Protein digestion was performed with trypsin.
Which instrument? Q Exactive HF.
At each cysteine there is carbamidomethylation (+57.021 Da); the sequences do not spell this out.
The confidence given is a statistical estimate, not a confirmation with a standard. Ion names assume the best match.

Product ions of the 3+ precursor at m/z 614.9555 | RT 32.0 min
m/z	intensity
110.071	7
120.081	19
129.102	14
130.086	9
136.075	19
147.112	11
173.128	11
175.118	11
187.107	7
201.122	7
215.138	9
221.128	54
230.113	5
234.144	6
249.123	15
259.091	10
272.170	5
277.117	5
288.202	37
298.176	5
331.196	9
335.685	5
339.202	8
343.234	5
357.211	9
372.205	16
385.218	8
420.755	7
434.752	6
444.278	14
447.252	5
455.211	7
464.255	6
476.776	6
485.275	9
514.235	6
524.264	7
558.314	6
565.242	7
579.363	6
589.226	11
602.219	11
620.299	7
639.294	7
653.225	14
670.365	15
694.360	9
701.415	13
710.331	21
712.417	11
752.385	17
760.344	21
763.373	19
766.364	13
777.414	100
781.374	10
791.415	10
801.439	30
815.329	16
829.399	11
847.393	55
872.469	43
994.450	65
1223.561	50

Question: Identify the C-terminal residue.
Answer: Lysine, K.

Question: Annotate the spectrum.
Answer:
- y1, 147.112
- y4, 524.264
- y5, 639.294
- y6, 710.331
- y7, 847.393
- y8, 994.450
- y10, 1223.561
- b2, 249.123
- b5, 620.299
- y1-H2O, 129.102
- y1-NH3, 130.086
- a2, 221.128
- internal-TQFH, 514.235
- H immonium, 110.071
- F immonium, 120.081
- Y immonium, 136.075

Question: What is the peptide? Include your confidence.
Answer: TFEEITQFHADDYVK
Certainty: 99%
Competing matches: none

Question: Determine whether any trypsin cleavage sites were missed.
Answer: No site was missed.

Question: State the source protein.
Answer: histone deacetylase (PPAR00522_LOCUS11187, A0A7S0UYE8, Polytomella parva), residues 57 to 71.